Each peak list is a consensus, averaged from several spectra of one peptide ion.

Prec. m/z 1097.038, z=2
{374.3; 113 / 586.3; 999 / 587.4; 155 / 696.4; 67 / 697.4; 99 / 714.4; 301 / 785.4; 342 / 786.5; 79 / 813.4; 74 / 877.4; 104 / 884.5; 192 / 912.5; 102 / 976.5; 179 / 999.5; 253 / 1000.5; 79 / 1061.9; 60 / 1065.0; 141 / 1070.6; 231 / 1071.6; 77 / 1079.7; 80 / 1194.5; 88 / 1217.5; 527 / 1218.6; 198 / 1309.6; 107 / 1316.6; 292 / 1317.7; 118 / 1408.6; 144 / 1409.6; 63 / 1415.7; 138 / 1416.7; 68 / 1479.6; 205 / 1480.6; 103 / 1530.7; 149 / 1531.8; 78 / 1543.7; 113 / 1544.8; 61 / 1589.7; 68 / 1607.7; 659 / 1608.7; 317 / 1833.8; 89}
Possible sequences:
  M(ox)LVGM(ox)VDVVFADVAQPDQAR, 99%
Mods: oxidation on M1 and oxidation on M5
Chemical formula: C94H153N25O31S2
Explained intensity: 91%
Protein: rRNA 2'-O-methyltransferase fibrillarin (fib1, P35551)
Residues: 213-232
Order taken from the database: M1-V3, G4-V6, P16-D17, Q18-R20
Assigned peaks: y3 = 374.3, y5 = 586.3, y5 iso1 = 587.4, y6-H2O = 696.4, y6-NH3 = 697.4, y6 = 714.4, y7 = 785.4, y7 iso1 = 786.5, b8 = 877.4, y8 = 884.5, b9 = 976.5, y9 = 999.5, y9 iso1 = 1000.5, y10 = 1070.6, y10 iso1 = 1071.6, b11 = 1194.5, y11 = 1217.5, y11 iso1 = 1218.6, b12 = 1309.6, y12 = 1316.6, y12 iso1 = 1317.7, b13 = 1408.6, b13 iso1 = 1409.6, y13 = 1415.7, y13 iso1 = 1416.7, b14 = 1479.6, b14 iso1 = 1480.6, y14 = 1530.7, y14 iso1 = 1531.8, b15-H2O = 1589.7, b15 = 1607.7, b15 iso1 = 1608.7, y17 = 1833.8

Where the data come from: This one is from Schizosaccharomyces pombe. Dissociation method: CID. Expect fragment mass errors of up to 0.5 m/z.